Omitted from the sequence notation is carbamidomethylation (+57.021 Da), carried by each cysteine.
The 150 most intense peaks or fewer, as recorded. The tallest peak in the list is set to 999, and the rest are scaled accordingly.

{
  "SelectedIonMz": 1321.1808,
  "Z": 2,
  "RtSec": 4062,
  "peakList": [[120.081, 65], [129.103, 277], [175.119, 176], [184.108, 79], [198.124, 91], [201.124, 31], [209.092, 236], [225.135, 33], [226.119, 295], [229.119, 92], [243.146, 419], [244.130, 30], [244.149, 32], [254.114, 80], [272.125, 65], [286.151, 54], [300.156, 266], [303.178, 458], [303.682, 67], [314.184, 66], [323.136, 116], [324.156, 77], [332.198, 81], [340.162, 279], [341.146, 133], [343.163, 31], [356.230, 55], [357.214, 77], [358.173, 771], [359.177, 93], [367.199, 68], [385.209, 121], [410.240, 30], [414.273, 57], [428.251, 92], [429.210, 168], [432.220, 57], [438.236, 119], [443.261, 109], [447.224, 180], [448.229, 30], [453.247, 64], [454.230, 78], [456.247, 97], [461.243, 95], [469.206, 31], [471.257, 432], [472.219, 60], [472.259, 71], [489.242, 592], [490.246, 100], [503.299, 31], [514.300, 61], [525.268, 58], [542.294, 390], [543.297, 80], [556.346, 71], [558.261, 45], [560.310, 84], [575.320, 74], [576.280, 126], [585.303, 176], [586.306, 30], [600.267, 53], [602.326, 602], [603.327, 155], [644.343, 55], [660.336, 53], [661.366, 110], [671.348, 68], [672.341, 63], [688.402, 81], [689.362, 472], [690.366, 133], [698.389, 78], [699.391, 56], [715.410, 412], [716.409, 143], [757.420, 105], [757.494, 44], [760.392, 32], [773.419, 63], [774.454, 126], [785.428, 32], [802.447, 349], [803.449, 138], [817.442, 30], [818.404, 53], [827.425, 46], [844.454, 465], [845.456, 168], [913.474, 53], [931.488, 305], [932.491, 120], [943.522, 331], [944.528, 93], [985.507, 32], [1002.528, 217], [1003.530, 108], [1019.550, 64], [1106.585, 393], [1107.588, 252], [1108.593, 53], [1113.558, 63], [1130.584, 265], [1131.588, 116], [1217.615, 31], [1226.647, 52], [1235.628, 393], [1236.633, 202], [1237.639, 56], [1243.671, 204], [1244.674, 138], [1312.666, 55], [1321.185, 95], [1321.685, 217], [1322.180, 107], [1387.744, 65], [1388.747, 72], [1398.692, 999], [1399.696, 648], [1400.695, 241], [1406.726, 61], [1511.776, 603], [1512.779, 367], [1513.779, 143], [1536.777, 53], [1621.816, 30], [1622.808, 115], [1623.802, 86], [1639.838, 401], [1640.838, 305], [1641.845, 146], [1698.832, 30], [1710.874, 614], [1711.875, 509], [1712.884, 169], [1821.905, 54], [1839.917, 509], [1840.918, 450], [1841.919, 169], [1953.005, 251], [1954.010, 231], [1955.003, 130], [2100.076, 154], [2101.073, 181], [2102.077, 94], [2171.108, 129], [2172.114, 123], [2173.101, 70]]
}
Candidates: {"NKDIAFLEAQIYEYVEILGEQR": 0.99}
Modifications: none
Elemental formula: C120H185N29O38
Error: +1.3 ppm
Bonds covered: 20 of 21
From protein: Splicing factor 3A subunit 3 (SF3A3, Q12874)
Species: Homo sapiens
Neutral mass: 2640.347 Da
Order not shown by the fragments: N1-K2
Assigned peaks: 120.081 Imm-F, 175.119 y1, 201.124 int DI-CO, 225.135 b2-H2O, 226.119 b2-NH3, 229.119 int DI, 243.146 b2, 244.130 int KD, 244.149 b2 isotope, 286.151 y2-NH3, 300.156 int DIA, 303.178 y2, 332.198 int IAF, 340.162 b3-H2O, 341.146 b3-NH3, 357.214 int KDI, 358.173 b3, 359.177 b3 isotope, 428.251 int KDIA, 432.220 y3, 443.261 a4, 447.224 int DIAF, 448.229 int DIAF isotope, 453.247 b4-H2O, 454.230 b4-NH3, 461.243 int AFLE, 471.257 b4, 472.219 y4-NH3, 472.259 b4 isotope, 489.242 y4, 490.246 y4 isotope, 514.300 a5, 525.268 b5-NH3, 542.294 b5, 543.297 b5 isotope, 585.303 y5-NH3, 586.306 y5-NH3 isotope, 602.326 y5, 603.327 y5 isotope, 661.366 a6, 671.348 b6-H2O, 672.341 b6-NH3, 689.362 b6, 690.366 b6 isotope, 698.389 y6-NH3, 699.391 y6-NH3 isotope, 715.410 y6, 716.409 y6 isotope, 774.454 a7, 785.428 b7-NH3, 802.447 b7, 803.449 b7 isotope, 827.425 y7-NH3, 844.454 y7, 845.456 y7 isotope, 913.474 b8-H2O, 931.488 b8, 932.491 b8 isotope, 943.522 y8, 944.528 y8 isotope, 985.507 b9-NH3, 1002.528 b9, 1003.530 b9 isotope, 1106.585 y9, 1107.588 y9 isotope, 1108.593 y9 2nd isotope, 1113.558 b10-NH3, 1130.584 b10, 1131.588 b10 isotope, 1217.615 y10-H2O, 1226.647 b11-NH3, 1235.628 y10, 1236.633 y10 isotope, 1237.639 y10 2nd isotope, 1243.671 b11, 1244.674 b11 isotope, 1312.666 parent-NH3^2, 1321.185 parent^2, 1321.685 parent^2 isotope, 1322.180 parent^2 2nd isotope, 1398.692 y11, 1399.696 y11 isotope, 1400.695 y11 2nd isotope, 1406.726 b12, 1511.776 y12, 1512.779 y12 isotope, 1513.779 y12 2nd isotope, 1621.816 y13-H2O, 1622.808 y13-NH3, 1623.802 y13-NH3 isotope, 1639.838 y13, 1640.838 y13 isotope, 1641.845 y13 2nd isotope, 1698.832 b14, 1710.874 y14, 1711.875 y14 isotope, 1712.884 y14 2nd isotope, 1821.905 y15-H2O, 1839.917 y15, 1840.918 y15 isotope, 1841.919 y15 2nd isotope, 1953.005 y16, 1954.010 y16 isotope, 1955.003 y16 2nd isotope, 2100.076 y17, 2101.073 y17 isotope, 2102.077 y17 2nd isotope, 2171.108 y18, 2172.114 y18 isotope, 2173.101 y18 2nd isotope

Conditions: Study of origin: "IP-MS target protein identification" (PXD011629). Monoclonal antibodies were used to immunoprecipitate their target proteins from cell culture extracts, maize or zebrafish tissue lysates. The specific bands, identified by comparison with a negative antibody control on SDS-PAGE and Western blot, were excised and analysed by LC-MS/MS to identify the antigen. Antibody cross-linked to CNBr-activated Sepharose 4B, pull-down from membrane or nuclear extracts; target band excised from Coomassie-stained SDS-PAGE, in-gel digested; LC-MS/MS on Q Exactive or LTQ Orbitrap Velos. Cleaved with trypsin. Spectra were acquired by HCD fragmentation.